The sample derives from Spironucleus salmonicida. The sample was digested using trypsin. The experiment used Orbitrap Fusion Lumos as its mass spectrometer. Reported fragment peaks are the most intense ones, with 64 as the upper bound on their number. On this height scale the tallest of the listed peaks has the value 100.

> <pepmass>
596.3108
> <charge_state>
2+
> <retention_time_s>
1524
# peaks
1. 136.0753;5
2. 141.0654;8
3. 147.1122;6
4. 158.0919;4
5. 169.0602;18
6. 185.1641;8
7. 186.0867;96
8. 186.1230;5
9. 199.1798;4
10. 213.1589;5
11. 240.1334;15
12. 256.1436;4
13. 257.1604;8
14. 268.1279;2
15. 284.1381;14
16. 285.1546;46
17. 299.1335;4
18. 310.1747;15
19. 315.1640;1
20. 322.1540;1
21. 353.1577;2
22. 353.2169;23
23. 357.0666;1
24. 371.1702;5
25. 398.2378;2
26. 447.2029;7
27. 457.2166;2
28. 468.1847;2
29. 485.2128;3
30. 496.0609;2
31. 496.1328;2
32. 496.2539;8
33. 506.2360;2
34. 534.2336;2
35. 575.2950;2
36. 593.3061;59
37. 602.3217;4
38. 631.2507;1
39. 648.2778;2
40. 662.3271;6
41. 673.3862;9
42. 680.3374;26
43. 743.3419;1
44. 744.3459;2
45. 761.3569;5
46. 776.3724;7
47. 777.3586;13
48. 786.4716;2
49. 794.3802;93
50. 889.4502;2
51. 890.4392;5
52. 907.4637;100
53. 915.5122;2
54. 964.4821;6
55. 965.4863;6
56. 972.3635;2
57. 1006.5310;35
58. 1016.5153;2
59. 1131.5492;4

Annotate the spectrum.
y1: 147.11
y2: 310.17
y3: 496.25
y4: 593.31
y5: 680.34
y6: 794.38
y7: 907.46
y8: 1006.53
b2: 186.09
b3: 285.15
b4: 398.24
y4-H2O: 575.30
y5-H2O: 662.33
y6-H2O: 776.37
y6-NH3: 777.36
y7-H2O: 889.45
y7-NH3: 890.44
b2-NH3: 169.06
b3-NH3: 268.13
a2: 158.09
a3: 257.16
int(VI-CO): 185.16
int(VI): 213.16
int(PW-CO): 256.14
int(PW): 284.14
int(NSP): 299.13
int(INS): 315.16
int(SPW-H2O): 353.16
int(SPW): 371.17
int(PWY): 447.20
int(NSPW): 485.21
int(SPWY): 534.23
immonium Y: 136.08

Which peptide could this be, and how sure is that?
{"ANVINSPWYK": "99%"}